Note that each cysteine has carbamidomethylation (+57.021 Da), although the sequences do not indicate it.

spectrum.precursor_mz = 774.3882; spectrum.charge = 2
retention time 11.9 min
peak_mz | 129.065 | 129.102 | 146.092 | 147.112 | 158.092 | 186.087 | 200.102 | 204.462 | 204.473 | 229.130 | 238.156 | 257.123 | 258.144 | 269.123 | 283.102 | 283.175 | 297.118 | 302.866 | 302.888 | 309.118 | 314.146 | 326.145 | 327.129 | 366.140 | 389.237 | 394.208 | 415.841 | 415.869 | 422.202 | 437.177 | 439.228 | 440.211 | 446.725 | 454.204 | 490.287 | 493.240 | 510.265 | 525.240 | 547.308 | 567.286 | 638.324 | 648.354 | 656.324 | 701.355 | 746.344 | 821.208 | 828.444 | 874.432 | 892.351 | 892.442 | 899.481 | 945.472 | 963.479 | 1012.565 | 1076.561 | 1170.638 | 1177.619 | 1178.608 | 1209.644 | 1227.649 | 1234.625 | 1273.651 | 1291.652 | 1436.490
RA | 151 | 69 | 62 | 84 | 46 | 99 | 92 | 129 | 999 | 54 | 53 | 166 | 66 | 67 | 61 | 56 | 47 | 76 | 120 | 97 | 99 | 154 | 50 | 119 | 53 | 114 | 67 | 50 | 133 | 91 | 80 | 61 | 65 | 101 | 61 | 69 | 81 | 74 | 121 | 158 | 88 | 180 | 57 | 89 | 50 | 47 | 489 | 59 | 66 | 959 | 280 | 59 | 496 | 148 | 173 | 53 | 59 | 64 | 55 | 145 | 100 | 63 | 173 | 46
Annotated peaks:
y(1) +K: 147.112
y(3) +IE: 389.237
y(4) +T: 490.287
y(5) +G: 547.308
y(6) +T: 648.354
y(8) +PM(+15.99): 892.442
y(8)^2+: 446.725
y(9) +A: 963.479
y(10) +I: 1076.561
y(11) +T: 1177.619
y(12) +G: 1234.625
y(13) +G: 1291.652
b(2) +GA: 129.065
b(3) +Q: 257.123
b(4) +G: 314.146
y(1)-H2O: 129.102
y(2)-H2O: 258.144
y(8)-CH4SO: 828.444
y(8)-H2O: 874.432
y(9)-CH4SO: 899.481
y(9)-H2O: 945.472
y(10)-CH4SO: 1012.565
y(12)-CH4SO: 1170.638
y(13)-CH4SO: 1227.649
y(13)-H2O: 1273.651
y(14)-H2O^2+: 701.355
b(4)-NH3: 297.118
b(6)-H2O: 454.204
b(7)-H2O: 567.286
b(8)-H2O: 638.324
a(3): 229.130
int QG-CO: 158.092
int QG: 186.087
int AQ: 200.102
Call: GAQGGTIAPM(+15.99)TGTIEK
ID confidence: 98%
Lower-ranked matches: nothing close
Elemental formula: C64H110N18O24S; Theoretical neutral mass: 1546.7661 Da; Precursor mass error: -2.8 ppm; Share of listed intensity explained: 61%; Backbone bonds with an ion: 12 of 15; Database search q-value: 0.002; From protein: Methylcrotonoyl-CoA carboxylase subunit alpha, mitochondrial (Mccc1, Q99MR8); Protein's organism: Mus musculus; Termini: one end was not made by the enzyme; Order taken from the database: G1-A2, P9-M10, I14-E15

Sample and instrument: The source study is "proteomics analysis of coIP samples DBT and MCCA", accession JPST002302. The sample was taken from Mus musculus. Digestion protease: trypsin. Data were collected with HCD fragmentation on Q Exactive.